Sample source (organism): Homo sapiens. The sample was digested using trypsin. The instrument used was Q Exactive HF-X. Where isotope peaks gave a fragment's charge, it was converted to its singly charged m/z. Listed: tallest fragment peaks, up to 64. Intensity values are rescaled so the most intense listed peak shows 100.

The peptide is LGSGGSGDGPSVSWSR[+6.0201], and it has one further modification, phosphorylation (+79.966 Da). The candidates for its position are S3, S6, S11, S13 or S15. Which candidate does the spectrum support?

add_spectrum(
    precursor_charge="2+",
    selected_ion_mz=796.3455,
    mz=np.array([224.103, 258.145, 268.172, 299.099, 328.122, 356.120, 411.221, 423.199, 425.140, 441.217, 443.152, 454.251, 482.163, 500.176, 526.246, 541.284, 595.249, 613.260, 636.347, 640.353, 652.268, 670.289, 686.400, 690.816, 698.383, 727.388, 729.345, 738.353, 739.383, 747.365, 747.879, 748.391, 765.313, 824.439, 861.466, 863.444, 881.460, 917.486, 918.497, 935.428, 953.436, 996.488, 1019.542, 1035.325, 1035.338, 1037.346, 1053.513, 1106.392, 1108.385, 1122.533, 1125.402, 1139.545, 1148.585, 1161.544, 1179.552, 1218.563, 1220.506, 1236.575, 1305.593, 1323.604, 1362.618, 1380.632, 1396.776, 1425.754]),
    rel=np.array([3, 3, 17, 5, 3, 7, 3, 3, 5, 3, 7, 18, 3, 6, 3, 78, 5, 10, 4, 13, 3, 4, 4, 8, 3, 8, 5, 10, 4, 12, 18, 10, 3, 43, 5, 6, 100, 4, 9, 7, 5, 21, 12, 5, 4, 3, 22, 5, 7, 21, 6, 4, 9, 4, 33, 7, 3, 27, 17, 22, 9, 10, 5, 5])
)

Checked against b3 at 258.145 and y11 at 1220.506: S6 fits, no fit for S3. A modification at S6 accounts for y7 at 824.439, y8 at 881.460 and y10 at 1053.513, whereas one at S11 does not. The assignment to S6 agrees with y4 at 541.284, y7 at 824.439 and y8 at 881.460, while the assignment to S13 does not. The site is S6: LGSGGS[+79.9663]GDGPSVSWSR[+6.0201].

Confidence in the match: almost certain
Annotation: 268.172: y2 | 454.251: y3 | 541.284: y4 | 640.353: y5 | 727.388: y6 | 824.439: y7 | 881.460: y8 | 996.488: y9 | 1053.513: y10 | 1220.506: y11 | 258.145: b3 | 863.444: y8-18 | 1122.533: y11-98 | 1179.552: y12-98 | 1236.575: y13-98 | 1323.604: y14-98 | 1380.632: y15-98 | 690.816: y15-98^2+ | 613.260: b8-98 | 953.436: b12-98 | 747.365: precursor-98^2+